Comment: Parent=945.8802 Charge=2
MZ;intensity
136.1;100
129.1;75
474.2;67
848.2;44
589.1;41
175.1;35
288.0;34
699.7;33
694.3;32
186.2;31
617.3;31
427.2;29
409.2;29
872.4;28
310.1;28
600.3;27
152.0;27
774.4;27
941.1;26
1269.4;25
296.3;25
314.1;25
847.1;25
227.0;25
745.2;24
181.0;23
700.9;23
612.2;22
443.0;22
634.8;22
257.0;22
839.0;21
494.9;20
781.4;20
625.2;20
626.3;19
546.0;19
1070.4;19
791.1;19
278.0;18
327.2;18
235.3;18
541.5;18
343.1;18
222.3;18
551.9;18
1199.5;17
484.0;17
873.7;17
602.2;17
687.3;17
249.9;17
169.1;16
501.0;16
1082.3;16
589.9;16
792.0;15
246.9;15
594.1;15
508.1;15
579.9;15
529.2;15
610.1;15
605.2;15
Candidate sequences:
#1 IGKQS[Phospho]EES[Phospho]PADDGELR (99%)
Modified residues: phosphorylation on S5 and phosphorylation on S8
Monoisotopic mass: 1889.7445 Da
Precursor error: +0.7 ppm
Bond coverage: 6 of 15
Protein: Transcriptional regulator ATRX (Atrx, Q61687)
Location: 1283-1298
Taxon: Mus musculus
Order not shown by the fragments: I1-Q4, S5-S8, P9-D11, G13-E14
Fragment annotation:
y1 +R: 175.1
y2 +L: 288.0
y4 +GE: 474.2
y5 +D: 589.1
y8 +PAD: 872.4
b4: 427.2
y10-H3PO4: 1070.4
y11-H3PO4: 1199.5
y11-H3PO4 2+: 600.3
b4-H2O: 409.2
b6-H3PO4: 625.2
b5 or b10 2+: 594.1

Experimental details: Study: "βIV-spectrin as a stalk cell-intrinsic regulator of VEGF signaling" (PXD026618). The sample is from Mus musculus. The instrument used was Orbitrap Fusion Lumos. Expect fragment mass errors of up to 0.5 m/z.